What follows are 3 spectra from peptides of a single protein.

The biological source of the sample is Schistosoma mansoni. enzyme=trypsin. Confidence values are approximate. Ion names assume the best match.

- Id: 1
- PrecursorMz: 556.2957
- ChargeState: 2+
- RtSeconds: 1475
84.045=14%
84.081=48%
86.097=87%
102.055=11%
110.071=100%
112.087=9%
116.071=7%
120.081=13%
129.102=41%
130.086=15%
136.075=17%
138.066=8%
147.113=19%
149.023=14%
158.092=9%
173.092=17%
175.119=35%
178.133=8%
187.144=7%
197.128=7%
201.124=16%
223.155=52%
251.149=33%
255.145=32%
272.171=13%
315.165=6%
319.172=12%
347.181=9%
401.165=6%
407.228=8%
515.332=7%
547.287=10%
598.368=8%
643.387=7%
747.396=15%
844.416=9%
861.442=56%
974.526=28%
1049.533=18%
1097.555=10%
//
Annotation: y1 +R = 175.119, y3 +SG = 319.172, y5 +VE = 547.287, y7 +SL = 747.396, y8 +N = 861.442, y9 +L = 974.526, b2 +HL = 251.149, y1-NH3 = 158.092, y8-NH3 = 844.416, b3-H2O = 347.181, a2 = 223.155, int SL = 201.124, int LNS = 315.165, immonium E-H2O = 84.045, immonium L/I = 86.097, immonium E = 102.055, immonium H = 110.071, immonium R-NH3 = 112.087
Possible sequences: {"HLNSLVESGR": "secure"}

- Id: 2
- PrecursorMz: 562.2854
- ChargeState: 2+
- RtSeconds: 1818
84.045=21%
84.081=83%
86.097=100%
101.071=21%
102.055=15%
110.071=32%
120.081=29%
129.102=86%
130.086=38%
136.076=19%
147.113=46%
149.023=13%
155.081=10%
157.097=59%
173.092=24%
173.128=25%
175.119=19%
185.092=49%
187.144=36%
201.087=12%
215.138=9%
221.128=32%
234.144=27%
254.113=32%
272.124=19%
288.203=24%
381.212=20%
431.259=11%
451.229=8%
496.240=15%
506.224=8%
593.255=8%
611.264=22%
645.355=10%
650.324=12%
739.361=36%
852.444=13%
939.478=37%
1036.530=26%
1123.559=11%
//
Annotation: y1 +K = 147.113, y2 +S = 234.144, y3 +F = 381.212, y4 +D = 496.240, y5 +D = 611.264, y6 +K = 739.361, y7 +I = 852.444, y8 +S = 939.478, y9 +P = 1036.530, b2 +SP = 185.092, b3 +S = 272.124, y1-H2O = 129.102, y1-NH3 = 130.086, y5-H2O = 593.255, b3-H2O = 254.113, a2 = 157.097, precursor = 1123.559, int KDDF = 506.224, immonium K-NH3 = 84.081, immonium L/I = 86.097, immonium F = 120.081
Possible sequences: {"SPSIKDDFSK": "secure"}

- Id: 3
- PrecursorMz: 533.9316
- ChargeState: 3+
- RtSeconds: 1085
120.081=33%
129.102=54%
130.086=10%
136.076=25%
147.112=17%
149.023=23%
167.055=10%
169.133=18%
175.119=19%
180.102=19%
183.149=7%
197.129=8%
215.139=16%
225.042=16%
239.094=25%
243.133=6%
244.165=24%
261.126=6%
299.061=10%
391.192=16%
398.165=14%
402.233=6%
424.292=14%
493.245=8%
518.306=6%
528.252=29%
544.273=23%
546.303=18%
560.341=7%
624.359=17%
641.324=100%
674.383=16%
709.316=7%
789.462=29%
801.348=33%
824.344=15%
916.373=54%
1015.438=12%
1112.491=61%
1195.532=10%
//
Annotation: y1 +R = 175.119, y3 +SE = 391.192, y4 +H = 528.252, y7 +GSE = 801.348, y8 +D = 916.373, y9 +V = 1015.438, y10 +P = 1112.491, y11-CH4SO = 1195.532, b4-CH4SO = 424.292
Possible sequences: {"KVLM[Oxidation]PVDGSEHSER": "secure"}

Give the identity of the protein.
Universal stress protein G, putative (G4LZI3).

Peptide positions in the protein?
KVLMPVDGSEHSER (30-43), SPSIKDDFSK (80-89), HLNSLVESGR (90-99).

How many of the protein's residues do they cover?
34/184 residues (18%).